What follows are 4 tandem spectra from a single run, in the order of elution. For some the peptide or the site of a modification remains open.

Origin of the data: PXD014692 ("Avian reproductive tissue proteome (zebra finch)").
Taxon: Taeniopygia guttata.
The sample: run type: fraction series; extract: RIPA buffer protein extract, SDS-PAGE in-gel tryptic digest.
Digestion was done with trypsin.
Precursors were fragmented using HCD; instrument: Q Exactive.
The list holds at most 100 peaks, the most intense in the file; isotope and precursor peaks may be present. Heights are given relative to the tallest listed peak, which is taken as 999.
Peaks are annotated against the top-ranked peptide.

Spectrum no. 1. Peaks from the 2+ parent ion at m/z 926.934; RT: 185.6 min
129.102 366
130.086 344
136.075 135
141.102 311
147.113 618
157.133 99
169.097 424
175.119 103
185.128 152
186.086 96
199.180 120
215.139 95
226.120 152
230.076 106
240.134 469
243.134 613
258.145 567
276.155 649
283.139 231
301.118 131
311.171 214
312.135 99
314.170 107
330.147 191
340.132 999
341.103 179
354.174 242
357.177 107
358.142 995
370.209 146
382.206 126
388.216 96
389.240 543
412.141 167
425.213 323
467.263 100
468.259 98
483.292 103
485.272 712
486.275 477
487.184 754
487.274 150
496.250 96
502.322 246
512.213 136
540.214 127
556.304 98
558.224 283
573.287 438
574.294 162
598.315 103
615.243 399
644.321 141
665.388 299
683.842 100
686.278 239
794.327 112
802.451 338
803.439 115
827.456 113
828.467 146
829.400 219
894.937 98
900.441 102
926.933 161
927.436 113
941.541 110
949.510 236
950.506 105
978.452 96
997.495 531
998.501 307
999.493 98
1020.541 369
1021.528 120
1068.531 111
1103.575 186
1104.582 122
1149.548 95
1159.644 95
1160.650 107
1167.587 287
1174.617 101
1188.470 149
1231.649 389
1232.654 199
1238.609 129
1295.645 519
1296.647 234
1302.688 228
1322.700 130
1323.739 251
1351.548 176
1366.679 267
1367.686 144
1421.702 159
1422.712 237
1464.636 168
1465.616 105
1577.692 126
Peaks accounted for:
147.113,y1 +K
276.155,y2 +E
389.240,y3 +I
502.322,y4 +I
665.388,y5 +Y
802.451,y6 +H
949.510,y7 +F
1020.541,y8 +A
1167.587,y9 +M[Oxidation]
1238.609,y10 +A
1295.645,y11 +G
1366.679,y12 +A
683.842,y12 2+
358.142,b3 +C[Pyro-carbamidomethyl]TL
487.184,b4 +E
558.224,b5 +A
615.243,b6 +G
686.278,b7 +A
1188.470,b11
1351.548,b12 +Y
1464.636,b13 +I
1577.692,b14 +I
129.102,y1-H2O
130.086,y1-NH3
258.145,y2-H2O
1174.617,y10-CH4SO
1231.649,y11-CH4SO
1302.688,y12-CH4SO
340.132,b3-H2O
540.214,b5-H2O
330.147,a3
894.937,prec-CH4SO 2+
926.933,prec 2+
215.139,internal TL
243.134,internal LE
314.170,internal LEA
136.075,imm. Y
927.436,prec 2+ M+1
950.506,y7 M+1
1232.654,y11-CH4SO M+1
1296.647,y11 M+1
1367.686,y12 M+1
Candidates: {"C[Pyro-carbamidomethyl]TLEAGAM[Oxidation]AFHYIIEK": "70%"}

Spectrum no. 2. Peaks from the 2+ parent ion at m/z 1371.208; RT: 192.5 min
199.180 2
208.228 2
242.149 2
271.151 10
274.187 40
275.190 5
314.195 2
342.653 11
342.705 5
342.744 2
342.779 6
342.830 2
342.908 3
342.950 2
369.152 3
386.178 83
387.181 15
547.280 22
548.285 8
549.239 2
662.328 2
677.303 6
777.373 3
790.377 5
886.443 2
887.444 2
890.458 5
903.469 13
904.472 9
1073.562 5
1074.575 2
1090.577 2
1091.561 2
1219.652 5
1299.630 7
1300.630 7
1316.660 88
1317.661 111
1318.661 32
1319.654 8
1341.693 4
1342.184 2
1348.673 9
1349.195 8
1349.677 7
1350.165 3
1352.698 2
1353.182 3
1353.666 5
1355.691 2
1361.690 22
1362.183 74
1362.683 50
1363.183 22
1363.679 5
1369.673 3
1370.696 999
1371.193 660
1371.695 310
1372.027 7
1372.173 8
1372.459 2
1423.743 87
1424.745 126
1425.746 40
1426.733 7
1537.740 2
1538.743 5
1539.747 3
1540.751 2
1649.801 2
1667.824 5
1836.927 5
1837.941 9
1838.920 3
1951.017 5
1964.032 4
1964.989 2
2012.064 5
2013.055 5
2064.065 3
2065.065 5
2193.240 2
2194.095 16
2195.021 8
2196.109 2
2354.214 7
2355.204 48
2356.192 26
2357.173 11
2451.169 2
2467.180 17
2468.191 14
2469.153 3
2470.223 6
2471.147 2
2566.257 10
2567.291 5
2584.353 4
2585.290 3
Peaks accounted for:
274.187,y2 +VR
547.280,y5 +SGE
777.373,y7 +TE
890.458,y8 +L
1090.577,y10 +SL
1423.743,y13 +GYL
1538.743,y14 +D
1667.824,y15 +Q[Deamidated]
1837.941,y17 +GI
1951.017,y18 +I
2064.065,y19 +L
2355.204,y21 +YQ
2470.223,y22 +D
271.151,b2 +RN
386.178,b3 +D
549.239,b4 +Y
677.303,b5 +Q
790.377,b6 +L
903.469,b7 +I
1073.562,b9 +GI
1317.661,b11 +Q[Deamidated]D
1537.740,b13 +GY
1964.032,b17
2065.065,b18 +T
2194.095,b19 +E
2467.180,b22 +SGE
2566.257,b23 +V
1649.801,y15-H2O
369.152,b3-NH3
886.443,b7-NH3
1299.630,b11-H2O
1361.690,prec-H2O 2+
1362.183,prec-NH3 2+
1370.696,prec 2+
242.149,internal QL
275.190,y2 M+1
387.181,b3 M+1
548.285,y5 M+1
887.444,b7-NH3 M+1
904.472,b7 M+1
1074.575,b9 M+1
1300.630,b11-H2O M+1
1318.661,b11 M+1
1319.654,b11 M+2
1362.683,prec-NH3 2+ M+1
1363.183,prec-NH3 2+ M+2
1363.679,prec-NH3 2+ M+3
1371.193,prec 2+ M+1
1371.695,prec 2+ M+2
1424.745,y13 M+1
1425.746,y13 M+2
1539.747,y14 M+1
1540.751,y14 M+2
2356.192,y21 M+1
2468.191,b22 M+1
Candidates: {"RNDYQLIGIQ[Deamidated]DGYLSLLTESGEVR via the M+1 peak": "50%", "RNDYQLIGIQDGYLSLLTESGEVR via the M+2 peak": "40%"}
Deamidation and a 13C precursor both add about 1 Da.

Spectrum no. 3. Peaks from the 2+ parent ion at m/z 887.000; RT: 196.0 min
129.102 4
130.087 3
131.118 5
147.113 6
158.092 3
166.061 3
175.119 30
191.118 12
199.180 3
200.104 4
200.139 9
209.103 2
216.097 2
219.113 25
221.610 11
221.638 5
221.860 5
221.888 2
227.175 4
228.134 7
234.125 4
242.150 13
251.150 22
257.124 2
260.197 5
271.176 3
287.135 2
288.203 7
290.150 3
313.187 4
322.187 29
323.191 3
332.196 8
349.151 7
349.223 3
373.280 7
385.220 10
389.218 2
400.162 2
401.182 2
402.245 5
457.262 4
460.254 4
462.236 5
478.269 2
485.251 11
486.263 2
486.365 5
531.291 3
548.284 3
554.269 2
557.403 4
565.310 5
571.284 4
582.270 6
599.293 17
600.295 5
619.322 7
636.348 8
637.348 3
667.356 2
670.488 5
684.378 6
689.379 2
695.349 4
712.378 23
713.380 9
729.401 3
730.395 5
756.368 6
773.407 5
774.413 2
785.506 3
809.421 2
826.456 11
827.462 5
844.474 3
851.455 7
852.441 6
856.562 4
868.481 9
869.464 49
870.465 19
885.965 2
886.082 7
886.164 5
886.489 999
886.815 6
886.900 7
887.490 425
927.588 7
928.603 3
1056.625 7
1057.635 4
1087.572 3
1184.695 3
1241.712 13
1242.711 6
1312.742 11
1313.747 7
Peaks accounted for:
147.113,y1 +K
260.197,y2 +L
373.280,y3 +L
486.365,y4 +I
557.403,y5 +A
670.488,y6 +L
785.506,y7 +D
927.588,y9 +AA
1056.625,y10 +E
1184.695,y11 +Q
1241.712,y12 +G
1312.742,y13 +A
219.113,b2 +AF
332.196,b3 +L
460.254,b4 +Q
531.291,b5 +A
129.102,y1-H2O
130.087,y1-NH3
571.284,b6-NH3
191.118,a2
257.124,internal QAG
313.187,internal LQA
389.218,internal FLQ
1057.635,y10 M+1
1242.711,y12 M+1
1313.747,y13 M+1
Candidates: {"AFLQAGQEAADLAILLK via the M+1 peak": "99%"}

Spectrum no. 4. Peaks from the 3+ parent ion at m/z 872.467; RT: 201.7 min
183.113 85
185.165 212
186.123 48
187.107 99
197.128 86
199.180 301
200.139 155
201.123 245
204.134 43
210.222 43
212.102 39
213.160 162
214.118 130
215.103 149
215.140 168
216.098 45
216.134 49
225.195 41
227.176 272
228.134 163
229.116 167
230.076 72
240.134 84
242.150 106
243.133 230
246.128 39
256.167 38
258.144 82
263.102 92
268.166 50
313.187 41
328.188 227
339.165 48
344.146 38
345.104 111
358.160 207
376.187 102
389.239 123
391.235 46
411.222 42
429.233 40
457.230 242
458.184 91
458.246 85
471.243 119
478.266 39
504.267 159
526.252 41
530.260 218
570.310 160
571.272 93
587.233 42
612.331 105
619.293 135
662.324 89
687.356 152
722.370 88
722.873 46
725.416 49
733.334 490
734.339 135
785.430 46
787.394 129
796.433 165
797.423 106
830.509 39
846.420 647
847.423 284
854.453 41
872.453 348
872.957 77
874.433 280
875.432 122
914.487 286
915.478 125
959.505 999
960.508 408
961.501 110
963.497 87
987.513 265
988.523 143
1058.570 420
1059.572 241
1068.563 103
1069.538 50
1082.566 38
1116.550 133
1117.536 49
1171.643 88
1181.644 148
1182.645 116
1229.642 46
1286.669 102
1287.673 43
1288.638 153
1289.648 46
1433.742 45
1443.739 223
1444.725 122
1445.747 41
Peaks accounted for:
389.239,y3 +LEK
504.267,y4 +D
619.293,y5 +D
733.334,y6 +N
846.420,y7 +I
959.505,y8 +I
1058.570,y9 +V
1171.643,y10 +L
1286.669,y11 +D
1433.742,y12 +F
915.478,y16 2+
215.103,b2 +VD
328.188,b3 +L
457.230,b4 +E
570.310,b5 +L
785.430,b7 +SK
914.487,b8 +E
1068.563,b10 +PG
1181.644,b11 +L
1443.739,b13 +FD
722.370,b13 2+
258.144,y2-H2O
358.160,y6-H2O 2+
471.243,y8-H2O 2+
187.107,a2
429.233,a4
183.113,internal LS-H2O
185.165,internal LV-CO
199.180,internal II-CO
200.139,internal IN-CO
201.123,internal LS
213.160,internal LV
215.140,internal LE-CO
216.134,internal SK
227.176,internal II
228.134,internal IN
229.116,internal DL
230.076,internal ND
243.133,internal LE
263.102,internal FD
268.166,internal PGL
344.146,internal DDL
345.104,internal NDD
376.187,internal LFD
458.184,internal INDD
530.260,internal PGLFD
722.873,b13 2+ M+1
734.339,y6 M+1
847.423,y7 M+1
960.508,y8 M+1
1059.572,y9 M+1
1182.645,b11 M+1
1287.673,y11 M+1
Candidates: {"VDLELSKEPGLFDLVIINDDLEK via the M+1 peak": "99%"}